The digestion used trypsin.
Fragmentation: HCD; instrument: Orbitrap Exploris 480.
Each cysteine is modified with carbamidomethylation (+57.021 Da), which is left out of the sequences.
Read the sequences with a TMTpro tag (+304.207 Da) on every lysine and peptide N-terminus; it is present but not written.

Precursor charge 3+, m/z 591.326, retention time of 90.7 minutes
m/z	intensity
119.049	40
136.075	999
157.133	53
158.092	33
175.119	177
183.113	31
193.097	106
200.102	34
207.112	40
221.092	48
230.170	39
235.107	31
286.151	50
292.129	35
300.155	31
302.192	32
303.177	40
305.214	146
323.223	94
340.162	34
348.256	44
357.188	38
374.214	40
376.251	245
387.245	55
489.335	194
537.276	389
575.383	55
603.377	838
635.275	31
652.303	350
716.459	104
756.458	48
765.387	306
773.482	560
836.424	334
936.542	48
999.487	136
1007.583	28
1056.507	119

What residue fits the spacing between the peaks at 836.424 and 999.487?
Observed 163.063, residue mass 163.063, matched to tyrosine (Y).

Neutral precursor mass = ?
It comes to 1770.956 Da, via (m/z − 1.00728) × 3.

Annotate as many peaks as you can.
136.075: Imm-Y
158.092: y1-NH3
175.119: y1
193.097: internal GY-CO
200.102: internal AQ
207.112: internal YA-CO
221.092: internal GY
235.107: internal YA
286.151: y2-NH3
292.129: internal GYA
300.155: internal ALD
303.177: y2
305.214: tag ion
348.256: a1
357.188: y3-NH3
374.214: y3
376.251: b1
489.335: b2
537.276: y4
575.383: a3
603.377: b3
635.275: y5-NH3
652.303: y5
716.459: b4
756.458: b5-NH3
765.387: y6
773.482: b5
836.424: y7
936.542: b6
999.487: y8
1007.583: b7
1056.507: y9

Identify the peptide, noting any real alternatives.
ALNLGYALDYAQR, probability 0.99

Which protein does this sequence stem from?
Collagen alpha-3(VI) chain (COL6A3, P12111), residues 913 to 925.

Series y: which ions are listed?
y1, y2, y3, y4, y5, y6, y7, y8 and y9.